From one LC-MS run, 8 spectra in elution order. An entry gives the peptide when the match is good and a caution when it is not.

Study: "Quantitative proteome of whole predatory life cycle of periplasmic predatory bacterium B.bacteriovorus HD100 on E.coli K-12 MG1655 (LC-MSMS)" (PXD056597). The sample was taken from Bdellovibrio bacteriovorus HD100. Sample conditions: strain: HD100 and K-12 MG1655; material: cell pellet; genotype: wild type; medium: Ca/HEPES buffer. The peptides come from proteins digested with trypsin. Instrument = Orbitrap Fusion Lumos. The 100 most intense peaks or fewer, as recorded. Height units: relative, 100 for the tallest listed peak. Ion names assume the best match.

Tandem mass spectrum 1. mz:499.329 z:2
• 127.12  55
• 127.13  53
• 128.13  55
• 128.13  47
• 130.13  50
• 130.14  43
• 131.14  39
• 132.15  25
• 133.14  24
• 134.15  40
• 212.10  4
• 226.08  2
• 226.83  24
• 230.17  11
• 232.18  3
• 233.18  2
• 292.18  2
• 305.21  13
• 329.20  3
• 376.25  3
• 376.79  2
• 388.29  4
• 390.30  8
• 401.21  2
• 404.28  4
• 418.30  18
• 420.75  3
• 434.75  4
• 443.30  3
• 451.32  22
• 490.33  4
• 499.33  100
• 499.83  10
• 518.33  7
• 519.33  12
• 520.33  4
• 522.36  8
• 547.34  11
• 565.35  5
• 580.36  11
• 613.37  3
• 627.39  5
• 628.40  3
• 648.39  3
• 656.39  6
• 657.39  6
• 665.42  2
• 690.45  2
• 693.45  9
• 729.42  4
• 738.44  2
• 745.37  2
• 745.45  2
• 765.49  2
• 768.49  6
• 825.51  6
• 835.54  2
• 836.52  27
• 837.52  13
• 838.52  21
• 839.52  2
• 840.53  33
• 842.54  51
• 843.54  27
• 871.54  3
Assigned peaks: none
Rank 1: not identified

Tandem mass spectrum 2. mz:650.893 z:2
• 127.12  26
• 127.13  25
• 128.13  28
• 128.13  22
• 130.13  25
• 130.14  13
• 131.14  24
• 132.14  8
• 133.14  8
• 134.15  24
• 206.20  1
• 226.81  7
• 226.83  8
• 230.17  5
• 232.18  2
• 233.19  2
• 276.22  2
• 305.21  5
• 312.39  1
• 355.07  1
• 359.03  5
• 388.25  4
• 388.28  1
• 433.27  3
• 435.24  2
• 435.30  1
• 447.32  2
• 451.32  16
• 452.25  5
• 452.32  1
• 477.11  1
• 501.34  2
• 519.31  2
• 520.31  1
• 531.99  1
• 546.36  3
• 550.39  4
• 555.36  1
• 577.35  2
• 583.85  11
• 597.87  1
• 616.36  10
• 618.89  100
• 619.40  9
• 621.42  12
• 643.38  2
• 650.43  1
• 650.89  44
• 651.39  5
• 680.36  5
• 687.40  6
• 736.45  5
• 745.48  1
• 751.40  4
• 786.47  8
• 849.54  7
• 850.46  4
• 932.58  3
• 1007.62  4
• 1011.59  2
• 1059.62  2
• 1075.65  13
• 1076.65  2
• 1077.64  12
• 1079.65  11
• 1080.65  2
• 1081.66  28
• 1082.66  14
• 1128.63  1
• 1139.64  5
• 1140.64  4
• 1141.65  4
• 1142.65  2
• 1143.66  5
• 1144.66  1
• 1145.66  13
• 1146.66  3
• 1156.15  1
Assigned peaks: none
Rank 1: no reliable match

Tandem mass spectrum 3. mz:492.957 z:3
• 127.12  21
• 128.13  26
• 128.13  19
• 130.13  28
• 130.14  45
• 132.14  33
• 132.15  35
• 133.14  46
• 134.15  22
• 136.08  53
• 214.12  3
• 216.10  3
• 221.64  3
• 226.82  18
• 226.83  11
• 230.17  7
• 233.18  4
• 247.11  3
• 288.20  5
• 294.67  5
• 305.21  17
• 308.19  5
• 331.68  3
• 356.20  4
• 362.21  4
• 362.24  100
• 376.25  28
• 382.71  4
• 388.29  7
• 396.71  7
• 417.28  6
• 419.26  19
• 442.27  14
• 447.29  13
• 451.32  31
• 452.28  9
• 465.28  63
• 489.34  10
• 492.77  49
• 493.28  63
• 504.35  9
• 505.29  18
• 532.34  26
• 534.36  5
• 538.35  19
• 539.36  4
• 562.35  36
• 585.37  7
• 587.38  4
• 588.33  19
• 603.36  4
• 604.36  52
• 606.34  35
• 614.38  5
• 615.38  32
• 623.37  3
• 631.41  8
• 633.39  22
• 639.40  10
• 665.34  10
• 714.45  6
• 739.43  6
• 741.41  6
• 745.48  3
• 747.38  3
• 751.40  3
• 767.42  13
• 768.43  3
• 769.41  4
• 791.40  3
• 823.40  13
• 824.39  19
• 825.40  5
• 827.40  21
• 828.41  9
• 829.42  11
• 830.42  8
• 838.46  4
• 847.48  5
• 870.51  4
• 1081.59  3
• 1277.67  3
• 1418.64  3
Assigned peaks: reporter ion at 127.12, reporter ion at 128.13, reporter ion at 128.13, reporter ion at 130.13, reporter ion at 130.14, reporter ion at 132.14, reporter ion at 132.15, reporter ion at 133.14, reporter ion at 134.15, imm Y at 136.08, tag ion at 305.21, b1 at 376.25, y1 at 451.32, b2 at 489.34, y2 at 538.35, y2 isotope at 539.36, b3 at 604.36, y3 at 639.40, a4 at 739.43, b4 at 767.42, b4 isotope at 768.43, b5 at 838.46
Rank 1: [TMTpro]-AIDYATSK[TMTpro] - very likely

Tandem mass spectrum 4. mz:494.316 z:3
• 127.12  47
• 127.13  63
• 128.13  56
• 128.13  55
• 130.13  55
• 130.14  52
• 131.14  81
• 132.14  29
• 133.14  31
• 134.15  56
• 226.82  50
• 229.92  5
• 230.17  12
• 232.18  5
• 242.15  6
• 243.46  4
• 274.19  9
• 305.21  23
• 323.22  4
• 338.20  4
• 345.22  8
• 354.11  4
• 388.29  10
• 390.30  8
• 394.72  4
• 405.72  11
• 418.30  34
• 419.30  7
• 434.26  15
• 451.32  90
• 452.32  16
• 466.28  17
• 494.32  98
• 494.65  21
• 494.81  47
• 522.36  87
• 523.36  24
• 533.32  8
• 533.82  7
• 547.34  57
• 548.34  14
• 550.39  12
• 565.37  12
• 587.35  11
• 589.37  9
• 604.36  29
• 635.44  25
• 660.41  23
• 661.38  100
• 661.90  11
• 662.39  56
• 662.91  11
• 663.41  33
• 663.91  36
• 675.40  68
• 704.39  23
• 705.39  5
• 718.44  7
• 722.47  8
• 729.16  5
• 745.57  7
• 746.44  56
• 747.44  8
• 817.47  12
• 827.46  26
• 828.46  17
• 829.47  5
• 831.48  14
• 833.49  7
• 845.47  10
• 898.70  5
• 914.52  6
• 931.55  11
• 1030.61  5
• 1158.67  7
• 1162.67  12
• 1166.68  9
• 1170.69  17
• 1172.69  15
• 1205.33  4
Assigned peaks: none
Rank 1: unassigned

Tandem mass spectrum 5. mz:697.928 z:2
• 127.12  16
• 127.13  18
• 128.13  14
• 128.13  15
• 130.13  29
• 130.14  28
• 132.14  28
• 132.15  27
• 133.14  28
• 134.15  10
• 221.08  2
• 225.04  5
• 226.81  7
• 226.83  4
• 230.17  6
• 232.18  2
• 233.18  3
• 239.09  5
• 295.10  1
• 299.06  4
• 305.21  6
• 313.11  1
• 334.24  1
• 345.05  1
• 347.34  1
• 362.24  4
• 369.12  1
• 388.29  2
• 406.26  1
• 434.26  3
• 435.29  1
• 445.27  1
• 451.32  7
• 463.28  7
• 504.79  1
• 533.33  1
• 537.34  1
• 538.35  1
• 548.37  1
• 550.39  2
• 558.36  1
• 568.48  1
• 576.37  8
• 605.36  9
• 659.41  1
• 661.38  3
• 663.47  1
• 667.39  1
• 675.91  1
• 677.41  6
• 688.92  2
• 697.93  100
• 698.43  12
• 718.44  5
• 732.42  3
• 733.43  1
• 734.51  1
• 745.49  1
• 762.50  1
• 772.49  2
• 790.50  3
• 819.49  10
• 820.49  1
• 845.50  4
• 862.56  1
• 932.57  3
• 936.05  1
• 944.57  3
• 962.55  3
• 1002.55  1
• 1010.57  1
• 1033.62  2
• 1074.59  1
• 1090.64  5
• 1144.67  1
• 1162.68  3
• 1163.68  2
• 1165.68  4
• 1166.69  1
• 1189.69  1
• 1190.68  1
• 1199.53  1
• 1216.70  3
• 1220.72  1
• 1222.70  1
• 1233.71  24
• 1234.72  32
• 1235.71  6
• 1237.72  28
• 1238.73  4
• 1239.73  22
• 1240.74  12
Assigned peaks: reporter ion at 127.12, reporter ion at 127.13, reporter ion at 128.13, reporter ion at 128.13, reporter ion at 130.13, reporter ion at 130.14, reporter ion at 132.14, reporter ion at 132.15, reporter ion at 133.14, reporter ion at 134.15, tag ion at 305.21, a1 at 334.24, b1 at 362.24, a2 at 435.29, b2-H2O at 445.27, y1 at 451.32, b2 at 463.28, y2 at 538.35, a3 at 548.37, b3-H2O at 558.36, b3 at 576.37, p-H2O²⁺ at 688.92, p²⁺ at 697.93, p²⁺ isotope at 698.43, y5 at 819.49, y5 isotope at 820.49, y6 at 932.57, y7 at 1033.62
Rank 1: [TMTpro]-GTLPSPSK[TMTpro] - toss-up
Probably mixed in: [TMTpro]-EVQALVK[TMTpro]/2 at m/z 697.95, with b2 at 533.33, y2 at 550.39, b3 at 661.38, y3 at 663.47, b4 at 732.42, y4 at 734.51, b5 at 845.50, y5 at 862.56, b6 at 944.57

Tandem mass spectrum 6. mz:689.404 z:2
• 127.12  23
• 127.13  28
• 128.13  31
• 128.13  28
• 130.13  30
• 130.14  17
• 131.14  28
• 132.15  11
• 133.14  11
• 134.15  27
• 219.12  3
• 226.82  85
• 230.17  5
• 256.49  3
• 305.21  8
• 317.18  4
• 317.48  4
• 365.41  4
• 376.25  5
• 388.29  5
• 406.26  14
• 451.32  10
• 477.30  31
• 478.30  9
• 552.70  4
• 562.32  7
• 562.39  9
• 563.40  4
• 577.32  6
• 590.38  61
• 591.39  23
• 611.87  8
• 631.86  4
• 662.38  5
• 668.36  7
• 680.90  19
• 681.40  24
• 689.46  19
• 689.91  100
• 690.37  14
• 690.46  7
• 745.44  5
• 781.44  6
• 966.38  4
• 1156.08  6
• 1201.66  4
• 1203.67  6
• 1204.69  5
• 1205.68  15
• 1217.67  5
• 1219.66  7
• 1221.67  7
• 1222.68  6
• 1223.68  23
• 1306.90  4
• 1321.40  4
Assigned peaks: none
Rank 1: unidentified

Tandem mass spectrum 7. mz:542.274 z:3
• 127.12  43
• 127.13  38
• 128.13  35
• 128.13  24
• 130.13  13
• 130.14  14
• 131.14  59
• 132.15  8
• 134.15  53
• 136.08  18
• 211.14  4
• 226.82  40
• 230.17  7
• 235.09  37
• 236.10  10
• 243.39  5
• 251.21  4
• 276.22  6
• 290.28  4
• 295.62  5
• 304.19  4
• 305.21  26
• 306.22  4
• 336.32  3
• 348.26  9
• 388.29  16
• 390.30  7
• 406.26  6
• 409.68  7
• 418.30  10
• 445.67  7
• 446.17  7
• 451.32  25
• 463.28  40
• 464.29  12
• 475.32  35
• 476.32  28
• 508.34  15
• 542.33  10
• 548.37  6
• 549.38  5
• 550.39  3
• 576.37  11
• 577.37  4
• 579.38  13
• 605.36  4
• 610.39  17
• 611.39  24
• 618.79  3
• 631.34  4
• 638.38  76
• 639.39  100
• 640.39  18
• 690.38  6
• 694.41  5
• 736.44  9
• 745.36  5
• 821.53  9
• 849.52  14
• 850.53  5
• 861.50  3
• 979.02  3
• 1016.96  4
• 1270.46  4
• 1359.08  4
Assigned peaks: none
Rank 1: no confident match

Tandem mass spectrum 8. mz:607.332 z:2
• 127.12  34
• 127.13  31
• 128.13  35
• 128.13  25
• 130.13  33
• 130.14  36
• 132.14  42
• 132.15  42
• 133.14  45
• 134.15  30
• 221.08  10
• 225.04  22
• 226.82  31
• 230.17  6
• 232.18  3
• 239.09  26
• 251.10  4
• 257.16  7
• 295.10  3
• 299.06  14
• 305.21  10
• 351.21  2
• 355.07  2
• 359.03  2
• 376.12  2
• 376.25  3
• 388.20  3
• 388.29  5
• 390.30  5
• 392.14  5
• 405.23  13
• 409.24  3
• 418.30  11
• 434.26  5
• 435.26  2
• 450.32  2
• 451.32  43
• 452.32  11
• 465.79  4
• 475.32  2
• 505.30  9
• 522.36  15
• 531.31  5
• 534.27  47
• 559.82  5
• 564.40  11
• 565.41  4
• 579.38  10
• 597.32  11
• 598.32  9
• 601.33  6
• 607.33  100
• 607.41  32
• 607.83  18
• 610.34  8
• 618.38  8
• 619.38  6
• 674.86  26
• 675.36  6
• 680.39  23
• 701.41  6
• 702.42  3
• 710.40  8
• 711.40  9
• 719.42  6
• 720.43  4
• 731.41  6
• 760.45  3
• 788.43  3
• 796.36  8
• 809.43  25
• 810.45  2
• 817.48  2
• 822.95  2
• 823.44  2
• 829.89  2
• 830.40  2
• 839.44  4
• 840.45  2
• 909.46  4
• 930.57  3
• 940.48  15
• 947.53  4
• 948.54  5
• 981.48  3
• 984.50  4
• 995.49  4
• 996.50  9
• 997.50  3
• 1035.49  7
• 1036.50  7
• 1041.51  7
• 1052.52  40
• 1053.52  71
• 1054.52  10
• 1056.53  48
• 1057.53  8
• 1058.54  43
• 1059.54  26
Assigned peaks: none
Rank 1: unknown